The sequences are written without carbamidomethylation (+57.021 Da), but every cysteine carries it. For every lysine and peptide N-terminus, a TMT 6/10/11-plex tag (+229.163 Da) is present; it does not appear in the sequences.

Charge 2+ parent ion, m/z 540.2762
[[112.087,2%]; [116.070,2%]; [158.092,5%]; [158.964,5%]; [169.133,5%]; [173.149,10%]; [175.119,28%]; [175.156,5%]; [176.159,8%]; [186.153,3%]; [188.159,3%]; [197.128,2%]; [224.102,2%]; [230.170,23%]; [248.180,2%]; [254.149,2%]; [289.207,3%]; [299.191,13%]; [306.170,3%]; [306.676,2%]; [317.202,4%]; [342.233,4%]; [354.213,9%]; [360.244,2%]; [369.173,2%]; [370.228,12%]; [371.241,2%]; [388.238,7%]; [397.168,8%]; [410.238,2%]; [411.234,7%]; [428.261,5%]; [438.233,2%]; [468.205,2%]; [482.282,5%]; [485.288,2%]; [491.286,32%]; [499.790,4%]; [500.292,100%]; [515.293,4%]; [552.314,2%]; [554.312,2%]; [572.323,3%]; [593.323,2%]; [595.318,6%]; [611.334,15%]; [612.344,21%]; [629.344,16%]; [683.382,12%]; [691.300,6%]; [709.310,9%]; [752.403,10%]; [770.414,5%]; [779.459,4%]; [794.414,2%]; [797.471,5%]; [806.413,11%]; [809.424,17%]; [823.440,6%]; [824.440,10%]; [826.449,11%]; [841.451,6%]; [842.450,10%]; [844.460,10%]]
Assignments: 491.286 parent-98(2+) | 175.119 y1 | 230.170 whole tag | 612.344 y6 | 611.334 b5-98 | 683.382 y7 | 370.228 b2-98 | 354.213 y3-17 | 709.310 b5 | 397.168 b1 | 411.234 y4-17 | 595.318 y6-17 | 691.300 b5-18 | 428.261 y4 | 158.092 y1-17 | 515.293 y5 | 371.241 y3 | 438.233 int. PSGPV | 554.312 b4-98 | 306.676 y6(2+) | 468.205 b2 | 369.173 a1 | 112.087 R-17 immonium | 254.149 int. GPV
Assignment: S[Phospho]APSGPVR
How sure: firm
Mods: phosphorylation on S1 | Elemental formula: C40[13C]4H76N12[15N]O16P | Theoretical neutral mass: 1078.5375 Da | Precursor mass error: +0.3 ppm | Share of listed intensity explained: 40% | Backbone bonds with an ion: 6 of 7 | Protein match: RNA-binding motif protein, X chromosome (RBMX, P38159) | Residues the ladder does not order: P6-V7

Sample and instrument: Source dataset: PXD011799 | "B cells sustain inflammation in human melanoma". The sample was obtained from Homo sapiens. The sample: material: EBV-immortalized B cells (peripheral blood and tumor-associated); extract: TiO2 phosphopeptide enrichment; fraction: 9. Digestion: trypsin. How were the spectra acquired? On Orbitrap Fusion Lumos, using HCD.